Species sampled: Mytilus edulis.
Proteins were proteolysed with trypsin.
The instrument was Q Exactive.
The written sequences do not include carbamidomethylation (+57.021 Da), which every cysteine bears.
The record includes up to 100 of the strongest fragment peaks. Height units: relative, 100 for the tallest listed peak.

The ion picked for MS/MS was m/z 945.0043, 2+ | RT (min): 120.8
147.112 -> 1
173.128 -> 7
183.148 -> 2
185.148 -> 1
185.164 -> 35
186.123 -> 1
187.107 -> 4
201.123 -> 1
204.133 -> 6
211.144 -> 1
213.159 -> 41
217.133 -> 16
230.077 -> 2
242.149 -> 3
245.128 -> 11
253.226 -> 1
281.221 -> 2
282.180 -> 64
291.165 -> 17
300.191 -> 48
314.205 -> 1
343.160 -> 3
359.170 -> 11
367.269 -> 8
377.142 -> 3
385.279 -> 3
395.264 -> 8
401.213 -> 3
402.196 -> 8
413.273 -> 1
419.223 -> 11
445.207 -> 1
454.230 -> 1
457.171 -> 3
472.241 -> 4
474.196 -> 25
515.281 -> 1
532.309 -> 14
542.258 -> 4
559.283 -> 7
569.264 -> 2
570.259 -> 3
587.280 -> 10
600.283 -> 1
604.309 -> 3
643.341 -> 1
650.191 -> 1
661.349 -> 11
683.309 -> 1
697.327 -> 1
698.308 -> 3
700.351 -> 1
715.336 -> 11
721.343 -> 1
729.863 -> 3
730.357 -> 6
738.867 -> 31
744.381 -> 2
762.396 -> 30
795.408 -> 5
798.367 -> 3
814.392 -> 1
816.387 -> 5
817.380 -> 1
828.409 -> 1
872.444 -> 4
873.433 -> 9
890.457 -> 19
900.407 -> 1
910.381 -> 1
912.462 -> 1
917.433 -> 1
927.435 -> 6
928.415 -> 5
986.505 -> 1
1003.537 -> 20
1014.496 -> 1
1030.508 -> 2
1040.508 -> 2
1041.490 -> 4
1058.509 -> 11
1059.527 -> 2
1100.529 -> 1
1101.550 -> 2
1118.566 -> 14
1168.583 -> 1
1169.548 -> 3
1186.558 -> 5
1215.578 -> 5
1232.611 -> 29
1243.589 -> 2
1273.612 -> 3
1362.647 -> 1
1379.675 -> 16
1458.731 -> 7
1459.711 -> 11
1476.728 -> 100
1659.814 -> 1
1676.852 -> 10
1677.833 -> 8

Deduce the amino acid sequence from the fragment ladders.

The precursor at m/z 945.0043 with charge 2+ has a neutral mass of 1887.994 Da.

Start at 19.018 (water plus a proton) and follow the y series from the C-terminus:
y1 147.112: +128.094 = K
y2 204.133: +57.021 = G
y3 291.165: +87.032 = S
y4 419.223: +128.058 = Q
y5 532.309: +113.086 = L/I
y6 661.349: +129.040 = E
y7 762.396: +101.047 = T
y8 890.457: +128.061 = Q
y9 1003.537: +113.080 = L/I
y10 1118.566: +115.029 = D
y11 1232.611: +114.045 = N
y12 1379.675: +147.064 = F
y13 1476.728: +97.053 = P
y15 1676.852: +200.124 = possibly L/I + S, or T + V
Mass difference, last y ion to MH+: 212.15 = possibly L/I + V

The b series goes from the N-terminus, and its starting value is a proton (1.007):
b2 213.159: +212.152 = possibly L/I + V
b3 300.191: +87.032 = S
b4 413.273: +113.082 = L/I

Combined: [212.152]SLPFNDLQTELQSGK. These steps give only the mass of each gap. Read L as L or I.

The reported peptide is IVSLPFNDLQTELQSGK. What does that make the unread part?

The gap of 212.152 is IV, calculated 212.152.
Its calculated mass is 1887.994 Da, and the precursor gives 1887.994.

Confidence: 0.99
Peak labels: y1 147.112 | y2 204.133 | y3 291.165 | y4 419.223 | y5 532.309 | y6 661.349 | y7 762.396 | y8 890.457 | y9 1003.537 | y10 1118.566 | y11 1232.611 | y12 1379.675 | y13 1476.728 | y13++ 738.867 | y14++ 795.408 | y15 1676.852 | b2 213.159 | b3 300.191 | b4 413.273 | y2-H2O 186.123 | y2-NH3 187.107 | y4-H2O 401.213 | y4-NH3 402.196 | y5-NH3 515.281 | y6-H2O 643.341 | y7-H2O 744.381 | y8-H2O 872.444 | y8-NH3 873.433 | y9-NH3 986.505 | y11-NH3 1215.578 | y12-NH3 1362.647 | y13-NH3 1459.711 | y13-H2O++ 729.863 | y13-NH3++ 730.357 | y15-NH3 1659.814 | b3-H2O 282.180 | b4-H2O 395.264 | a2 185.164 | a4 385.279 | int. SL-CO 173.128 | int. LP-CO 183.148 | int. SL 201.123 | int. LP 211.144 | int. PF-CO 217.133 | int. ND 230.077 | int. LQ 242.149 | int. PF 245.128 | int. NDL 343.160 | int. PFN 359.170 | int. FND 377.142 | int. LQTE 472.241 | int. PFND 474.196 | int. PFNDL 587.280 | int. PFNDLQ 715.336